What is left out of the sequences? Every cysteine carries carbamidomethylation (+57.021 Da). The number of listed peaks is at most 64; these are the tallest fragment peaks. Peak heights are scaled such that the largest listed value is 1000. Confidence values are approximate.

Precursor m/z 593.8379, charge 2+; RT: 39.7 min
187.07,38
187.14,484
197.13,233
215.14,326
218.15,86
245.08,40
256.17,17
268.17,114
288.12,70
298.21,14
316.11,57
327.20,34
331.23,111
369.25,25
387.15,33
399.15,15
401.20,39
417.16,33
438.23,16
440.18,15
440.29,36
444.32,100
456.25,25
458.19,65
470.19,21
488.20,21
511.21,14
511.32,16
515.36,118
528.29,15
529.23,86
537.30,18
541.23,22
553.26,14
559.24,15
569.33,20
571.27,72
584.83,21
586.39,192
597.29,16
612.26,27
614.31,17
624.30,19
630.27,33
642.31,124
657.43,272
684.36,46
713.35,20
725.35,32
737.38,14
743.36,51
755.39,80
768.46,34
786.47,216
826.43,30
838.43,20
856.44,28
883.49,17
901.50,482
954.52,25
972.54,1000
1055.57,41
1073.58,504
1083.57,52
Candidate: ITADEAAALLAK [99%]
Mods: none | Molecular formula: C52H91N13O18 | Calculated mass: 1185.6605 Da | Precursor mass error: +0.6 ppm | Cleavages seen: 10 of 11 | Protein match: Succinate dehydrogenase cytochrome-like protein (CTHT_0027650, G0S771) | Location: 48-59 | Precursor neutral mass: 1185.661 Da | Order taken from the database: A11-K12
What each peak is: {"int(AD)": 187.07, "a2": 187.14, "b2-H2O": 197.13, "b2": 215.14, "y2": 218.15, "int(DE)": 245.08, "int(AAL)": 256.17, "b3-H2O": 268.17, "int(TAD)": 288.12, "int(ALL)": 298.21, "int(ADE)": 316.11, "int(AAAL)": 327.20, "y3": 331.23, "int(AALL)": 369.25, "int(ADEA)": 387.15, "b4": 401.20, "int(TADE)": 417.16, "y4": 444.32, "y5": 515.36, "y11-H2O(2+)": 528.29, "y11(2+)": 537.30, "parent-H2O(2+)": 584.83, "y6": 586.39, "y7": 657.43, "b8-H2O": 725.35, "b8": 743.36, "y8-H2O": 768.46, "y8": 786.47, "b9-H2O": 838.43, "b9": 856.44, "y9-H2O": 883.49, "y9": 901.50, "y10-H2O": 954.52, "y10": 972.54, "y11-H2O": 1055.57, "y11": 1073.58}

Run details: The sample under study is from Thermochaetoides thermophila. Conditions of this sample: material: purified mitochondrial complex I. Protease used: trypsin. The spectra come from Orbitrap Fusion Lumos, and fragmentation was by HCD.